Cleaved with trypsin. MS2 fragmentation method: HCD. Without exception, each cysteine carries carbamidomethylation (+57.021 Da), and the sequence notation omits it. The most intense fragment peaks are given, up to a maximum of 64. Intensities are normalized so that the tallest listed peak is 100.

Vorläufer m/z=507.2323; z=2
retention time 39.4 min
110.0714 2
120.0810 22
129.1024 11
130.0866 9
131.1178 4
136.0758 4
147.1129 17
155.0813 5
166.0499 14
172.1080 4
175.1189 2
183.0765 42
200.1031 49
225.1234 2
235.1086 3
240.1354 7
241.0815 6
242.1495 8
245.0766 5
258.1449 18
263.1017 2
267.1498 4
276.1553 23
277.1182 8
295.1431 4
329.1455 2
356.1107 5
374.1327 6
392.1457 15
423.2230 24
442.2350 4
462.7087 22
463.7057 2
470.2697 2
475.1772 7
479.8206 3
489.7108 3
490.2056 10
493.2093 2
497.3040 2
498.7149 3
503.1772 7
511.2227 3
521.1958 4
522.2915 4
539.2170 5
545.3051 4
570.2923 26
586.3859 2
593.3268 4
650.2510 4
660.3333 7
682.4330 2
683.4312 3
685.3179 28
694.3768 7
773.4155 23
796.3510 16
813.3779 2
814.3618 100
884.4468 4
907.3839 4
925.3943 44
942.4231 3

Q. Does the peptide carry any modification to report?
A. Yes. Modification entry: deamidation on Q7.

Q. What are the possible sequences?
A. AQEDFFQ[Deamidated]K (0.99)

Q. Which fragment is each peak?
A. [(147.1129, "y1+"), (276.1553, "y2+"), (423.2230, "y3+"), (570.2923, "y4+"), (685.3179, "y5+"), (814.3618, "y6+"), (942.4231, "y7+"), (200.1031, "b2+"), (329.1455, "b3+"), (129.1024, "y1-H2O+"), (130.0866, "y1-NH3+"), (258.1449, "y2-H2O+"), (796.3510, "y6-H2O+"), (925.3943, "y7-NH3+"), (462.7087, "y7-H2O++"), (183.0765, "b2-NH3+"), (172.1080, "a2+"), (498.7149, "prec-NH3++"), (235.1086, "int. DF-CO"), (245.0766, "int. ED"), (263.1017, "int. DF"), (267.1498, "int. FF-CO"), (277.1182, "int. FQ[Deamidated]"), (295.1431, "int. FF"), (374.1327, "int. EDF-H2O"), (392.1457, "int. EDF"), (539.2170, "int. EDFF"), (120.0810, "Imm-F")]

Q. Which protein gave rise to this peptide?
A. Laforin (EPM2A, O95278), residues 313 to 320.

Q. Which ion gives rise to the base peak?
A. Ion y6+ is the peak at m/z 814.3618: the last 6 residues (EDFFQK), charge 1+.

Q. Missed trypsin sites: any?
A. None.